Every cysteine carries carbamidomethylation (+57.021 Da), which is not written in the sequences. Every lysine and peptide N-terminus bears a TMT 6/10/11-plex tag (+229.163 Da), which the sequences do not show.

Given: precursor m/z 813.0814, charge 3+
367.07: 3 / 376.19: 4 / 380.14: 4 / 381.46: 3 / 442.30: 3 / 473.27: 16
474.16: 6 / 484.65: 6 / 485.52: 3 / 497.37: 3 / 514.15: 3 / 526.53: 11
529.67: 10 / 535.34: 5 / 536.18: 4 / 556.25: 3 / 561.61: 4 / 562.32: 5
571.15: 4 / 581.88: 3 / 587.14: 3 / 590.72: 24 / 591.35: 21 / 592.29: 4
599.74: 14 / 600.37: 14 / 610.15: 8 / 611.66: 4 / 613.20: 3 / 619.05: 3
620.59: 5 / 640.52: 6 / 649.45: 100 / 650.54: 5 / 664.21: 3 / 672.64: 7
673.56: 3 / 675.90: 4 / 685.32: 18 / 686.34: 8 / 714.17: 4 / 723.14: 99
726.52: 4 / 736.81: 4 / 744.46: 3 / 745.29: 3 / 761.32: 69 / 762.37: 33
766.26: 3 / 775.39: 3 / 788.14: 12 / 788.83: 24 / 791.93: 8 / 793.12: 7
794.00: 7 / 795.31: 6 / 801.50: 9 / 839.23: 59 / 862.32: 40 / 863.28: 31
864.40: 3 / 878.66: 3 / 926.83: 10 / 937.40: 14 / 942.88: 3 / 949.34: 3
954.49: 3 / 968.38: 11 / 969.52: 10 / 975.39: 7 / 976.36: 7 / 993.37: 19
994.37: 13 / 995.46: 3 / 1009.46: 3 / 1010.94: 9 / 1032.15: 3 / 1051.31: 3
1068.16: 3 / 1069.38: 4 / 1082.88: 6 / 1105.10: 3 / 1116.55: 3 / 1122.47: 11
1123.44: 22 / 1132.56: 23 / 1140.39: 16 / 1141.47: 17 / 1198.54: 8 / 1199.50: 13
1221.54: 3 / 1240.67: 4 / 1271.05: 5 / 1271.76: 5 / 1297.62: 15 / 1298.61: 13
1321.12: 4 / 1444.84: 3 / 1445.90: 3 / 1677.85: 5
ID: VINEPGETEVFMTPQDFVR - 99%
Modifications: only the fixed ones
Precursor error: +1.1 ppm
Intensity explained: 56%
Bonds covered: 11 of 18
Source protein: Calcium uptake protein 1, mitochondrial (Micu1, Q8VCX5)
Location: 138-156
Organism: Mus musculus
Neutral mass: 2436.222 Da
Order not shown by the fragments: V1-I2, P5-E7, Q15-R19
Peak assignments: y5 (664.21) | y6 (761.32) | y7 (862.32) | y8 (993.37) | y9 (1140.39) | b2 (442.30) | b3 (556.25) | b4 (685.32) | b7 (968.38) | b8 (1069.38) | b9 (1198.54) | b9++ (599.74) | b10 (1297.62) | b10++ (649.45) | b11++ (723.14) | b12++ (788.83) | b13++ (839.23) | y8-H2O (975.39) | y9-H2O (1122.47) | y10-H2O (1221.54) | b9-H2O++ (590.72) | b4 13C (686.34) | y6 13C (762.37) | y8 13C (994.37) | b10 13C (1298.61)

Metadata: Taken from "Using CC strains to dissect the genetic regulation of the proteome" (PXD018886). This sample is of Mus musculus origin. Experimental condition: material: liver; strain: Collaborative Cross inbred strains (mixed); mixed: 10 Collaborative Cross mice of both sexes plus pooled reference channel. Proteolysis was carried out with trypsin. MS/MS on Orbitrap Fusion Lumos, fragmentation by CID. Expect fragment mass errors of up to 0.5 m/z.